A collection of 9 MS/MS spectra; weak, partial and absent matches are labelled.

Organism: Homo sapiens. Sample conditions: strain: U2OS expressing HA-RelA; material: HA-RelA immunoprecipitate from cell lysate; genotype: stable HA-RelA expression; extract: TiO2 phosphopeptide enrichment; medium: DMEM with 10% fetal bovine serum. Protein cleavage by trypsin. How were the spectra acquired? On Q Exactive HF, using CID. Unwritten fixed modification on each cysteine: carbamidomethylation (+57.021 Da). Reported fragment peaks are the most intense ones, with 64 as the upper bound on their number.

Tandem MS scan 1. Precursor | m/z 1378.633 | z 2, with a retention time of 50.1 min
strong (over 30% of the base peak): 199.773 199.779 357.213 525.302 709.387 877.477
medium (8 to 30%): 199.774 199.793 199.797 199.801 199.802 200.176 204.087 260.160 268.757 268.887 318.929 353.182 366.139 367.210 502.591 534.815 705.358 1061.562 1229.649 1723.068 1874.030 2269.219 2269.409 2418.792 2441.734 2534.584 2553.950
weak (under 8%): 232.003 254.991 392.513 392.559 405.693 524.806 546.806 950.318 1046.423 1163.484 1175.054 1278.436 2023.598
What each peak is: 260.16 y_3, 353.18 internal-PAPS, 357.21 y_4, 525.30 y_6, 709.39 y_8, 877.48 y_10, 1061.56 y_12, 1229.65 y_14
What it could be:
1. STSPSDSLPCSLAGS[Phospho]PAPSPAPSPAPAGL	favoured
2. STSPSDSLPCS[Phospho]LAGSPAPSPAPSPAPAGL	outside chance
These differ only in where the modification sits.

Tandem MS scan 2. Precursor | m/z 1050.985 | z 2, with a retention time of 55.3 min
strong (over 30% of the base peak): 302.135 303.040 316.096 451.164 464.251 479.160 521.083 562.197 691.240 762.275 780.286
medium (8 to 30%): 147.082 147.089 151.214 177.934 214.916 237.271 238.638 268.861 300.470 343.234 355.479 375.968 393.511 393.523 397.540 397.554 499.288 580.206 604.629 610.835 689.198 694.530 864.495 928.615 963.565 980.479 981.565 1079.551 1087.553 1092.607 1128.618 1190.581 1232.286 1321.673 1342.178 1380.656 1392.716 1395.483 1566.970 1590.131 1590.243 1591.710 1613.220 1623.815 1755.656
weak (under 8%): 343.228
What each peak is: 302.14 internal-TEA, 316.10 b_3, 343.23 y_3, 451.16 a_4, 479.16 b_4, 499.29 y_5-H3PO4, 562.20 b_5-H2O, 580.21 b_5, 691.24 b_6-H2O, 762.28 b_7-H2O, 780.29 b_7, 980.48 y_9, 981.57 y_10-H3PO4, 1079.55 y_10, 1190.58 y_11-H2O, 1321.67 y_12, 1392.72 y_13
What it could be:
1. [Gln->pyro-Glu]-QM[Oxidation]GYTEAIEVIQAASS[Phospho]PVK	favoured
2. [Gln->pyro-Glu]-QM[Oxidation]GYTEAIEVIQAAS[Phospho]SPVK	outside chance
These differ only in where the modification sits.

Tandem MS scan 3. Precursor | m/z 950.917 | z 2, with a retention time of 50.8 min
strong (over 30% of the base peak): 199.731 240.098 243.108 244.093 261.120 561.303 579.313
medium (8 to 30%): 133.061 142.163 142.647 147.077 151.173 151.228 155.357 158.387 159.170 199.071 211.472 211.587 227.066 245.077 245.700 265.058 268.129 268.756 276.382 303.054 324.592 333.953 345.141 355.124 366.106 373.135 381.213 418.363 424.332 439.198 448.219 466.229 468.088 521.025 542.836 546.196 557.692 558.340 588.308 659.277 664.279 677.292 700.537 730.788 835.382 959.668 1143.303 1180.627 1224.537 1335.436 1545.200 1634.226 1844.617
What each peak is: 133.06 y_1, 243.11 y_2-H2O, 244.09 y_2-NH3, 261.12 y_2, 265.06 b_2, 268.13 b_3-H3PO4, 366.11 b_3, 373.14 y_3-NH3, 466.23 b_5-H3PO4, 546.20 b_5-H2O, 579.31 b_6-H3PO4, 659.28 b_6-H2O, 677.29 b_6, 1224.54 y_11
What it could be:
1. S[Phospho]PTPTLPLSTSSFDEQN	favoured
2. SPT[Phospho]PTLPLSTSSFDEQN	outside chance
These differ only in where the modification sits.

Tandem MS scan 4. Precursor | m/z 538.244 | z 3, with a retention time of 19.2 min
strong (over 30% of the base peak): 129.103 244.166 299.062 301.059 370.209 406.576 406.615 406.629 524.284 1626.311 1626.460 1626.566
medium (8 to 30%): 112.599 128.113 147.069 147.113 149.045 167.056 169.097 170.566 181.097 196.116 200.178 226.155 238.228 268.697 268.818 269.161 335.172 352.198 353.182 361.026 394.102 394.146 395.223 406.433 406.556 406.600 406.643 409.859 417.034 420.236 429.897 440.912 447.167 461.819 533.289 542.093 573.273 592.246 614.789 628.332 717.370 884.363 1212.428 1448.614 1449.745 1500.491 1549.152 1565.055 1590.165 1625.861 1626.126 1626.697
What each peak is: 129.10 y_1-H2O, 147.11 y_1, 169.10 b_2-NH3, 226.16 y_2-H2O, 244.17 y_2, 269.16 b_3-H2O, 370.21 b_4-H3PO4, 394.10 internal-S[Phospho]PE, 524.28 y_10-H3PO4(2+), 573.27 y_10(2+), 614.79 y_11-H3PO4(2+), 628.33 y_6, 1448.61 b_13-H2O
What it could be:
1. KGTT[Phospho]PPRS[Phospho]PEASPK	favoured
2. KGTT[Phospho]PPRSPEAS[Phospho]PK	outside chance
These differ only in where the modification sits.

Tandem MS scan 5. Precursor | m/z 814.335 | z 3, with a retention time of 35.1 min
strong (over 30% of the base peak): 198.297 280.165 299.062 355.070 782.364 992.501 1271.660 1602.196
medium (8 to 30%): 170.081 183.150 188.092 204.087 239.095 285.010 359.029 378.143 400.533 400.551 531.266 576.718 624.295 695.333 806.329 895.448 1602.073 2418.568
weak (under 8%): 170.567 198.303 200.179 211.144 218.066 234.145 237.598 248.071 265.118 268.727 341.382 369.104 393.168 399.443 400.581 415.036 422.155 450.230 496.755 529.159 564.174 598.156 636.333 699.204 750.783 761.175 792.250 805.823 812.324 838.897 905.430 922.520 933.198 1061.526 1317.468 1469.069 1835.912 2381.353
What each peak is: 248.07 b_2, 378.14 internal-PLS[Phospho], 422.16 internal-YEE, 450.23 y_4, 496.76 y_10(2+), 531.27 y_11-H3PO4(2+), 564.17 b_5, 624.30 y_6, 636.33 y_13-H3PO4(2+), 695.33 y_7, 782.36 y_8, 895.45 y_9, 992.50 y_10, 1061.53 y_11-H3PO4, 1271.66 y_13-H3PO4
What it could be:
1. CSDNSSYEEPLS[Phospho]PISASSSTSR	probable

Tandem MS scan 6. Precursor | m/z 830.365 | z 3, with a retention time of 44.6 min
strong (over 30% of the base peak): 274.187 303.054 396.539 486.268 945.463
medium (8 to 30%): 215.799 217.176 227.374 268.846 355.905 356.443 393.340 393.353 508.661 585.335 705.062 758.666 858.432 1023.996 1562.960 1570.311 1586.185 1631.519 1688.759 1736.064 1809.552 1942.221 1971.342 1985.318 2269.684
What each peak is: 274.19 y_2, 486.27 y_4, 585.34 y_5, 858.43 y_8, 945.46 y_9
What it could be:
1. GSSDAVS[Phospho]PDTFTAEVSSDAVPDVR	uncertain
2. GSS[Phospho]DAVSPDTFTAEVSSDAVPDVR	outside chance
3. GS[Phospho]SDAVSPDTFTAEVSSDAVPDVR	outside chance
These differ only in where the modification sits.

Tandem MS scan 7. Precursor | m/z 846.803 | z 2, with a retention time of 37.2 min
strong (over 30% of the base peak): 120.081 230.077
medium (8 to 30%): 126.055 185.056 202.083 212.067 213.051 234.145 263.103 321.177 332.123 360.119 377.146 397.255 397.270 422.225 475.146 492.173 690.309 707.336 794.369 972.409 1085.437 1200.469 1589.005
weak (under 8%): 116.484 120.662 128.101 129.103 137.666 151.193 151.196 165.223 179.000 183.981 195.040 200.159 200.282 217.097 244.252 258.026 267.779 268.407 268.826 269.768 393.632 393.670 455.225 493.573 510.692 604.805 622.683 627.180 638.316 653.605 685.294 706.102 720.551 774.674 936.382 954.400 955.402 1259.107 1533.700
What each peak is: 120.08 immonium F, 129.10 y_1-H2O, 202.08 a_2, 212.07 b_2-H2O, 213.05 b_2-NH3, 230.08 b_2, 234.15 y_2, 263.10 internal-FD, 321.18 y_3, 360.12 b_3-NH3, 377.15 b_3, 422.23 y_4, 475.15 b_4-NH3, 492.17 b_4, 638.32 y_6-H3PO4, 972.41 y_9-H3PO4
What it could be:
1. DNFDMCSSS[Phospho]FTSSK	favoured
2. DNFDMCS[Phospho]SSFTSSK	outside chance
3. DNFDMCSS[Phospho]SFTSSK	outside chance
These differ only in where the modification sits.

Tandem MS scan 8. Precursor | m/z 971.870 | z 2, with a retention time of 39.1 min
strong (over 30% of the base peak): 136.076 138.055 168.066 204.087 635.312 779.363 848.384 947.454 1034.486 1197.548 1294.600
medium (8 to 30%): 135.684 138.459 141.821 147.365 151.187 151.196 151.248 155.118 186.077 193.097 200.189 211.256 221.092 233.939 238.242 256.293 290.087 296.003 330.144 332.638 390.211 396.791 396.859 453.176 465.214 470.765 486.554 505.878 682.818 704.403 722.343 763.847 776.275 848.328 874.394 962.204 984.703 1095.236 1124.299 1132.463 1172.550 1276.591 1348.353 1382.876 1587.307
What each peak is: 136.08 immonium Y, 193.10 a_2, 221.09 b_2, 390.21 y_4, 453.18 b_4-H3PO4, 635.31 y_7, 722.34 y_8, 779.36 y_9, 848.38 y_10-H3PO4, 947.45 y_11-H3PO4, 1034.49 y_12-H3PO4, 1132.46 y_12, 1197.55 y_13-H3PO4, 1294.60 y_14-H3PO4
What it could be:
1. GYYS[Phospho]PYSVS[Phospho]GSGSTAGSR	secure

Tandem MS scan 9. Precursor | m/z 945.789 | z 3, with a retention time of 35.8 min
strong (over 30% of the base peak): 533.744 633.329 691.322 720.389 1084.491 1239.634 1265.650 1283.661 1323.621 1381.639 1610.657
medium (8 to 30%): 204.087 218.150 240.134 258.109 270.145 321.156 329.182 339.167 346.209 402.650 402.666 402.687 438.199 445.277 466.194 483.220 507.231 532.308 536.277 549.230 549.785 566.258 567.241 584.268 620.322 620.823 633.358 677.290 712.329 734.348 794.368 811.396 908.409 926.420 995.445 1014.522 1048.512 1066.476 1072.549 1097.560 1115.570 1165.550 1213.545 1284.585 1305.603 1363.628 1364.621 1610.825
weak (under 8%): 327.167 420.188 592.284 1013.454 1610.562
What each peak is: 218.15 y_2, 258.11 b_2, 270.15 internal-PAT, 327.17 internal-GPAT, 329.18 y_3-NH3, 346.21 y_3, 445.28 y_4, 466.19 b_5-NH3, 483.22 b_5, 532.31 y_5, 566.26 b_6-H2O, 567.24 b_6-NH3, 584.27 b_6, 633.36 y_6, 691.32 y_13(2+), 712.33 b_7, 720.39 y_7, 794.37 b_8-NH3, 811.40 b_8, 908.41 b_9-H2O, 926.42 b_9, 995.45 b_10-H2O, 1013.45 b_10, 1014.52 y_10-H3PO4, 1066.48 b_11-H2O, 1084.49 b_11, 1115.57 y_11-H3PO4, 1165.55 b_12-H2O, 1213.55 y_11, 1283.66 y_13-H3PO4, 1284.59 y_12, 1323.62 b_14-H2O, 1363.63 y_13-H2O, 1364.62 y_13-NH3, 1381.64 y_13
What it could be:
1. QEGPATQVDSAVGTLPATS[Phospho]PQSTSVQAK	probable